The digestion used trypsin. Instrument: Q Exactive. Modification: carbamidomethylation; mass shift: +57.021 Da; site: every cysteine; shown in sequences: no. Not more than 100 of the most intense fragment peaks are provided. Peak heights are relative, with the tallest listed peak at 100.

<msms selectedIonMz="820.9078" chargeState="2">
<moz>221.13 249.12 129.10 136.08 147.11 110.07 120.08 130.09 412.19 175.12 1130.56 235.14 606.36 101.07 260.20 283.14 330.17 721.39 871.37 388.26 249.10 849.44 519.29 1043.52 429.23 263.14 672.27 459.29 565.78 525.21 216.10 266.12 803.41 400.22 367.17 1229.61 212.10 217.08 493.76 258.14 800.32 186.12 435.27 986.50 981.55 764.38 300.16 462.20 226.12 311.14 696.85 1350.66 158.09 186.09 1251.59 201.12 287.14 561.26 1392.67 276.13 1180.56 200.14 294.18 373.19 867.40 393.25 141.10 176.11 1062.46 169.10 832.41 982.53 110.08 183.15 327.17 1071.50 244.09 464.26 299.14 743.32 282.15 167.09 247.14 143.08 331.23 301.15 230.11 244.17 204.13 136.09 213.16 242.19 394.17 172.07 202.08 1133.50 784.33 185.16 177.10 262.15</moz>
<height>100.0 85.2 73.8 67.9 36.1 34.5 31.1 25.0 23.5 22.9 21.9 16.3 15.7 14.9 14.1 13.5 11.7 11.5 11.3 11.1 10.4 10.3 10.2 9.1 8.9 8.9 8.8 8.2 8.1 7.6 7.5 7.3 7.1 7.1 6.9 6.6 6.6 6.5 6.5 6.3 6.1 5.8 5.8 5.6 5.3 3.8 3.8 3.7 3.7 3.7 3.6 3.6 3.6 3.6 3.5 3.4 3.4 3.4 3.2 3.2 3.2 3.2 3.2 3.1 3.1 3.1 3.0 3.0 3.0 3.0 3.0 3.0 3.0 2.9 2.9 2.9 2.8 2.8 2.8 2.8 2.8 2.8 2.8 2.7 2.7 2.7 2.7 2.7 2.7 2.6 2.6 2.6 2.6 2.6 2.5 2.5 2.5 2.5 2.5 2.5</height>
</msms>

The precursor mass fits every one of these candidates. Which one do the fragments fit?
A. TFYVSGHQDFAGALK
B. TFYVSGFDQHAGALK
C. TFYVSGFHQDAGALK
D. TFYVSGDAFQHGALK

A.

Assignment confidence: 99%
Fragment assignments: 147.11 y1, 260.20 y2, 331.23 y3, 388.26 y4, 459.29 y5, 606.36 y6, 721.39 y7, 849.44 y8, 986.50 y9, 493.76 y9++, 1043.52 y10, 1130.56 y11, 565.78 y11++, 1229.61 y12, 1392.67 y13, 696.85 y13++, 249.12 b2, 412.19 b3, 129.10 y1-H2O, 130.09 y1-NH3, 242.19 y2-H2O, 832.41 y8-NH3, 394.17 b3-H2O, 221.13 a2, 216.10 internal QD-CO, 235.14 internal YV-CO, 244.09 internal QD, 263.14 internal YV, 266.12 internal HQ, 276.13 internal FAG, 283.14 internal FY-CO, 311.14 internal FY, 462.20 internal QDFA, 101.07 imm Q, 110.07 imm H, 120.08 imm F, 136.08 imm Y